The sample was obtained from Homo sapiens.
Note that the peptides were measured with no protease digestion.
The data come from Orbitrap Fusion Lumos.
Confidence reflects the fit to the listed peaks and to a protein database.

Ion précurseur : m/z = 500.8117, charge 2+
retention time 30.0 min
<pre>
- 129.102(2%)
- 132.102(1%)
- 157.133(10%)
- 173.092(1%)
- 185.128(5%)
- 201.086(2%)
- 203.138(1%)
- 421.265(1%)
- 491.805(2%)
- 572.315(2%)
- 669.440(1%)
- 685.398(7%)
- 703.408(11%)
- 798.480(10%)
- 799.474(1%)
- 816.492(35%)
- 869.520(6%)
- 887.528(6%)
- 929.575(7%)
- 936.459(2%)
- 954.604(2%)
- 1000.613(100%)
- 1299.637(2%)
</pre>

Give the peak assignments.
y1 = 132.102, y2 = 203.138, y6 = 703.408, y7 = 816.492, y8 = 929.575, b2 = 185.128, b6 = 669.440, b7 = 798.480, b8 = 869.520, y6-H2O = 685.398, a2 = 157.133, p-H2O 2+ = 491.805, p = 1000.613, EA-CO internal = 173.092, EA internal = 201.086

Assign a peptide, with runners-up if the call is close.
ALISRKEAL (near certain, 99%)

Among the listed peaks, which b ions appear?
b2, b6, b7 and b8.

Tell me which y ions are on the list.
y1, y2, y6, y7 and y8.

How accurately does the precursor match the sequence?
Taking 500.8111 as the calculated m/z, the error equals +1.2 ppm.

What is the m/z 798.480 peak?
It is b7 at m/z 798.480: the first 7 residues (ALISRKE), charge 1+.